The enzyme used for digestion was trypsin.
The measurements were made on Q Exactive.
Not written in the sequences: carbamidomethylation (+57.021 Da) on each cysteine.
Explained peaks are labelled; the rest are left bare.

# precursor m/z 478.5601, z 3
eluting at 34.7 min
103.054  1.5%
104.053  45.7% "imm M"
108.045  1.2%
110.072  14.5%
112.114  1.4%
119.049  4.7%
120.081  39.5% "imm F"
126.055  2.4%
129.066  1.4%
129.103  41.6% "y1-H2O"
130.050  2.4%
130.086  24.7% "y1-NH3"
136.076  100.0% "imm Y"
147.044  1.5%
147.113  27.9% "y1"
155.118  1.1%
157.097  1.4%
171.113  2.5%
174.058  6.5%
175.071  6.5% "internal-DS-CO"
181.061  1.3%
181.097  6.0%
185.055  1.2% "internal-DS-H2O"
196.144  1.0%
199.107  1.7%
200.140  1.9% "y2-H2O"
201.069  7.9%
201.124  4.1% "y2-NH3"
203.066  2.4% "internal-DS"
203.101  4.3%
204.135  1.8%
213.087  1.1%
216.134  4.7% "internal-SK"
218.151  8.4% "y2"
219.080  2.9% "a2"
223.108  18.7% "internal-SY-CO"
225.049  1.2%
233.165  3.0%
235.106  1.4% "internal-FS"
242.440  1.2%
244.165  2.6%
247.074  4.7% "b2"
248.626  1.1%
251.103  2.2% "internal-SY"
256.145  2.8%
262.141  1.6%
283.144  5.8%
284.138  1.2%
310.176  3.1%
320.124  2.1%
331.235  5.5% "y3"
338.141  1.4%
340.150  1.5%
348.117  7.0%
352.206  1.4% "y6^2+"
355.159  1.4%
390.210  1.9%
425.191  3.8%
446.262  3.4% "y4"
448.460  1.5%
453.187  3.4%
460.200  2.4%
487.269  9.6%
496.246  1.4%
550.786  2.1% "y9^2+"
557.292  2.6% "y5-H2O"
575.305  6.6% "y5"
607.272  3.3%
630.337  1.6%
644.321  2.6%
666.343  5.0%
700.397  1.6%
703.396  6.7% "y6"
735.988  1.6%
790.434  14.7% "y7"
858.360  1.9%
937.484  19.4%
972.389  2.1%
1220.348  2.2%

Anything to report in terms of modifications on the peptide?
Modifications to report: none.

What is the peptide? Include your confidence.
MDSYFSKEDLAK [firm, 99%]

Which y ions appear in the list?
y1, y2, y3, y4, y5, y6, y7 and y9.

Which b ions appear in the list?
b2.